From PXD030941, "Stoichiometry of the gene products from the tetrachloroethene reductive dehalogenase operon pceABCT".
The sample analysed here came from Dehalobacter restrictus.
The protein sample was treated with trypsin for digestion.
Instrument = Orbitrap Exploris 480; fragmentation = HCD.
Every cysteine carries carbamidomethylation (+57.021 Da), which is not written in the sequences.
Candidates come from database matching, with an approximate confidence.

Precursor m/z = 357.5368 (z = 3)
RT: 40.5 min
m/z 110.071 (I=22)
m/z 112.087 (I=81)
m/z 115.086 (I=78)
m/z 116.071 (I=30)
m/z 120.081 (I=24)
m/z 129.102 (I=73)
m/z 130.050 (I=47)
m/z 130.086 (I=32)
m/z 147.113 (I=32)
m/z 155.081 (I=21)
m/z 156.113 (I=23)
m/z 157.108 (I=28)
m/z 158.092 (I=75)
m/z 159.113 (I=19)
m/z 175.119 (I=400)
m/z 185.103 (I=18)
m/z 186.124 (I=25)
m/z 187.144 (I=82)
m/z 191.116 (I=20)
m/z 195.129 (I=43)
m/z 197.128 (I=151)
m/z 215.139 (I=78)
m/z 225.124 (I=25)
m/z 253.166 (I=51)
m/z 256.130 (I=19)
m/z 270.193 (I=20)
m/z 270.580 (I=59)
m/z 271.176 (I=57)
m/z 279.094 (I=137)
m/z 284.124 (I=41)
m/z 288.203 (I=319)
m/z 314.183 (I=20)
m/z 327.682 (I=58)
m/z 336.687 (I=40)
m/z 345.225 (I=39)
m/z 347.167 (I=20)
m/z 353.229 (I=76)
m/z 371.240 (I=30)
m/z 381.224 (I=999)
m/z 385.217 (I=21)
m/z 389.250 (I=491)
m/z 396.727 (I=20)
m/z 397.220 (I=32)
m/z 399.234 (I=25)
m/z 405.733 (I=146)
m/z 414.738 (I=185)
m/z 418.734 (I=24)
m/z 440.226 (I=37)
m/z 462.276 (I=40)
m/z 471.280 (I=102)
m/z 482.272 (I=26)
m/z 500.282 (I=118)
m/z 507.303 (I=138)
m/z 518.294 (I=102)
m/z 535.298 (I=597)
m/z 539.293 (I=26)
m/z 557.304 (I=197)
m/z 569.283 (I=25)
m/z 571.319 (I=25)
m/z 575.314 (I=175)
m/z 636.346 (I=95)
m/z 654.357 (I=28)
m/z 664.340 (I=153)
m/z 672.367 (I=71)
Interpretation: ELRPGETLR
ID confidence: 99%
Formula: C45H79N15O15; Error: +0.5 ppm; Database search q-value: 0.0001; Neutral mass: 1069.589 Da
Matched peaks:
m/z 110.071 (I=22) unknown
m/z 112.087 (I=81) R-NH3 immonium
m/z 115.086 (I=78) unknown
m/z 116.071 (I=30) unknown
m/z 120.081 (I=24) unknown
m/z 129.102 (I=73) unknown
m/z 130.050 (I=47) unknown
m/z 130.086 (I=32) unknown
m/z 147.113 (I=32) unknown
m/z 155.081 (I=21) internal-PG
m/z 156.113 (I=23) unknown
m/z 157.108 (I=28) y1-H2O
m/z 158.092 (I=75) y1-NH3
m/z 159.113 (I=19) unknown
m/z 175.119 (I=400) y1
m/z 185.103 (I=18) unknown
m/z 186.124 (I=25) y3-H2O(2+)
m/z 187.144 (I=82) unknown
m/z 191.116 (I=20) b3-H2O(2+)
m/z 195.129 (I=43) y3(2+)
m/z 197.128 (I=151) unknown
m/z 215.139 (I=78) a2
m/z 225.124 (I=25) b2-H2O
m/z 253.166 (I=51) unknown
m/z 256.130 (I=19) unknown
m/z 270.193 (I=20) y2-H2O
m/z 270.580 (I=59) unknown
m/z 271.176 (I=57) y2-NH3
m/z 279.094 (I=137) unknown
m/z 284.124 (I=41) internal-PGE
m/z 288.203 (I=319) y2
m/z 314.183 (I=20) unknown
m/z 327.682 (I=58) y6-H2O(2+)
m/z 336.687 (I=40) y6(2+)
m/z 345.225 (I=39) unknown
m/z 347.167 (I=20) unknown
m/z 353.229 (I=76) unknown
m/z 371.240 (I=30) a3
m/z 381.224 (I=999) b3-H2O
m/z 385.217 (I=21) unknown
m/z 389.250 (I=491) y3
m/z 396.727 (I=20) unknown
m/z 397.220 (I=32) unknown
m/z 399.234 (I=25) b3
m/z 405.733 (I=146) y7-H2O(2+)
m/z 414.738 (I=185) y7(2+)
m/z 418.734 (I=24) unknown
m/z 440.226 (I=37) internal-RPGE
m/z 462.276 (I=40) y8-H2O(2+)
m/z 471.280 (I=102) y8(2+)
m/z 482.272 (I=26) unknown
m/z 500.282 (I=118) y4-H2O
m/z 507.303 (I=138) unknown
m/z 518.294 (I=102) y4
m/z 535.298 (I=597) b5-H2O
m/z 539.293 (I=26) unknown
m/z 557.304 (I=197) y5-H2O
m/z 569.283 (I=25) unknown
m/z 571.319 (I=25) unknown
m/z 575.314 (I=175) y5
m/z 636.346 (I=95) unknown
m/z 654.357 (I=28) y6-H2O
m/z 664.340 (I=153) b6-H2O
m/z 672.367 (I=71) y6